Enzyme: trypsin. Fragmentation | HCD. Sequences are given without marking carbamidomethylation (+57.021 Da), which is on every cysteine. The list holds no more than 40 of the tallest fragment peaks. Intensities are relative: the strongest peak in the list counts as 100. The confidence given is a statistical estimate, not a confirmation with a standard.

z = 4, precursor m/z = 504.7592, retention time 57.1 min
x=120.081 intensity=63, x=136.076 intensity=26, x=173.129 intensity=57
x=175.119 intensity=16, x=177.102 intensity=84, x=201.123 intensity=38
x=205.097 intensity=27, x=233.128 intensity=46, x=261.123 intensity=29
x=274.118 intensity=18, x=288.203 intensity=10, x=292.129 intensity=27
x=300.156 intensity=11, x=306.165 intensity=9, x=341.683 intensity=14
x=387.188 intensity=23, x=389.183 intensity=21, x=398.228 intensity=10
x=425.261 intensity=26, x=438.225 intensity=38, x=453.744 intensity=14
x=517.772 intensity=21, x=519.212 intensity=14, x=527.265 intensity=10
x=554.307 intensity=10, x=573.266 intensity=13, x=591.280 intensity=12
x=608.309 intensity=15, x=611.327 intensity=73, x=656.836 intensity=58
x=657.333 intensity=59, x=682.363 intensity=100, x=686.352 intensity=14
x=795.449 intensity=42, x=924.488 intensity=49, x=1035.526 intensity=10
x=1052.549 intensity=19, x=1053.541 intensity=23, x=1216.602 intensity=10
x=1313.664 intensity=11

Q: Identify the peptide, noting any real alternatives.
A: {"GFSLADIPYQEIAGEHLR": "99%"}

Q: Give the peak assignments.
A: 682.363 = y6+, 177.102 = a2+, 611.327 = y5+, 120.081 = Imm-F, 657.333 = y11++ iso1, 656.836 = y11++, 173.129 = int SL-CO, 924.488 = y8+, 233.128 = int PY-CO, 795.449 = y7+, 201.123 = int SL, 438.225 = y11+++, 261.123 = int PY, 205.097 = b2+, 292.129 = b3+, 425.261 = y3+, 136.076 = Imm-Y, 387.188 = int SLAD, 389.183 = int PYQ, 517.772 = y9-H2O++, 1052.549 = y9+, 274.118 = b3-H2O+, 175.119 = y1+, 608.309 = y10++, 341.683 = y6++, 686.352 = b7-H2O+, 453.744 = y8-H2O++, 573.266 = b6-H2O+, 591.280 = b6+, 300.156 = int LAD, 554.307 = y4+, 1035.526 = y9-NH3+, 398.228 = y7++, 288.203 = y2+, 306.165 = y5++

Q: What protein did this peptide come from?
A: Glypican-6 (GPC6, Q9Y625), residues 41 to 58.

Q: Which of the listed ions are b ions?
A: b2, b3 and b6.

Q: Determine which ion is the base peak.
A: Peak m/z 682.363 -> y6+: the last 6 residues (AGEHLR), charge 1+.

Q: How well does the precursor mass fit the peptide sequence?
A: m/z (calc) = 504.7601; error = -1.8 ppm.